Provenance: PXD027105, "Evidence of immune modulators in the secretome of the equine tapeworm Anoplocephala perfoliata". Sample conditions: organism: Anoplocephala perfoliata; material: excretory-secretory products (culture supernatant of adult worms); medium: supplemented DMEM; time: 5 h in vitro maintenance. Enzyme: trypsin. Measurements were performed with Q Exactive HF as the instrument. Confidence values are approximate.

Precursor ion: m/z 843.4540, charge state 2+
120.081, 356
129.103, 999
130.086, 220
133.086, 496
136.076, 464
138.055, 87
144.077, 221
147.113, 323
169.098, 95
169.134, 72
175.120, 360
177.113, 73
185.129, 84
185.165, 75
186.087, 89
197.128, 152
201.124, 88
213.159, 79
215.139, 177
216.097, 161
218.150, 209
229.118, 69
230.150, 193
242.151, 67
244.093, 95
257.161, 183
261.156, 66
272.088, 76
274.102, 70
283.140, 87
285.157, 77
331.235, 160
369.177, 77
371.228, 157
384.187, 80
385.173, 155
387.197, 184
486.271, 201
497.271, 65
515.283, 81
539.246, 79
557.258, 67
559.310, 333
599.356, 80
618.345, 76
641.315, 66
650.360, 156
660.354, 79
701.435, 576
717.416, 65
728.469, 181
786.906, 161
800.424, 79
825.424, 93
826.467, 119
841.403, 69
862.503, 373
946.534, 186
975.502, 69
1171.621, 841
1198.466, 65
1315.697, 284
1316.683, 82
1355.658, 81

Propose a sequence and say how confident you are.
  LDGTKPVEEVSAELAK (0.99)

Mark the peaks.
129.103 y1-H2O | 130.086 y1-NH3 | 147.113 y1 | 201.124 a2 | 218.150 y2 | 229.118 b2 | 274.102 DGT internal | 331.235 y3 | 369.177 b4-H2O | 497.271 b5-H2O | 515.283 b5 | 618.345 y6 | 641.315 PVEEVS internal | 650.360 y12 2+ | 717.416 y7 | 786.906 y15 2+ | 975.502 y9 | 1171.621 y11 | 1355.658 b13

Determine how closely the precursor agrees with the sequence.
Expected m/z 843.4514; deviation +3.0 ppm.

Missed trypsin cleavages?
Zero.